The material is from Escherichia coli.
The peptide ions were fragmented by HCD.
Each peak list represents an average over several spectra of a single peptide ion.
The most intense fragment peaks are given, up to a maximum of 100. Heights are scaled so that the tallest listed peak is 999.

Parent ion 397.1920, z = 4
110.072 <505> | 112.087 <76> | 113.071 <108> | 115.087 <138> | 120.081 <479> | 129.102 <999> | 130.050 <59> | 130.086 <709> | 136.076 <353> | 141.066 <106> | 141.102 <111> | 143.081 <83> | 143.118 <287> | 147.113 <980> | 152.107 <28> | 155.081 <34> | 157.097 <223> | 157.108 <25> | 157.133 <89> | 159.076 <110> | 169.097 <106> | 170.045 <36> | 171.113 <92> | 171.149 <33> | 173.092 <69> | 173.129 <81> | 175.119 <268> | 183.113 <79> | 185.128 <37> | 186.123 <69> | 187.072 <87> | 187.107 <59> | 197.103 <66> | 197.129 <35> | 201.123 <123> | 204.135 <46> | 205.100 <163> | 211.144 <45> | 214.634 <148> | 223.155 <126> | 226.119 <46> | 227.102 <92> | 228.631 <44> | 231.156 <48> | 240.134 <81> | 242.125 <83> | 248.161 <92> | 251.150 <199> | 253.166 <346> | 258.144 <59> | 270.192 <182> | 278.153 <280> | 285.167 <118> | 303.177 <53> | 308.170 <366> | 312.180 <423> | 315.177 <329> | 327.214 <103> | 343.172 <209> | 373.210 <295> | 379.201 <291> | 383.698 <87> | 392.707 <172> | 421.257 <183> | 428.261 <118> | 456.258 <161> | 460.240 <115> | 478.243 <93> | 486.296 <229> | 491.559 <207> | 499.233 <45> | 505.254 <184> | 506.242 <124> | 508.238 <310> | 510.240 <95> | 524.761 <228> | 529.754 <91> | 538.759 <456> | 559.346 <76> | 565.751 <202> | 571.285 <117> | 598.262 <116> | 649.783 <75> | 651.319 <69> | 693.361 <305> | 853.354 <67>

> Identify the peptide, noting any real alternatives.
IRGEN(+0.98)GRYEMTMK
Confidence in the match: 99%

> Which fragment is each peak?
129.10 = y1-H2O | 147.11 = y1 | 130.09 = y1-NH3 | 538.76 = b9++ | 136.08 = immonium Y | 253.17 = b2-NH3 | 508.24 = y8++ | 379.20 = y3 | 278.15 = y2 | 343.17 = int RGE | 491.56 = y12+++ | 565.75 = y9++ | 270.19 = b2 | 392.71 = b7++ | 456.26 = b4 | 506.24 = int GRYE | 428.26 = a4 | 571.29 = b5 | 327.21 = b3 | 510.24 = y4 | 529.75 = b9-H2O++ | 383.70 = b7-H2O++ | 112.09 = immonium R-NH3 | 649.78 = y11-H2O++ | 499.23 = y8-H2O++ | 228.63 = b4++

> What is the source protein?
Inorganic triphosphatase (ygiF, P30871), residues 57 to 69.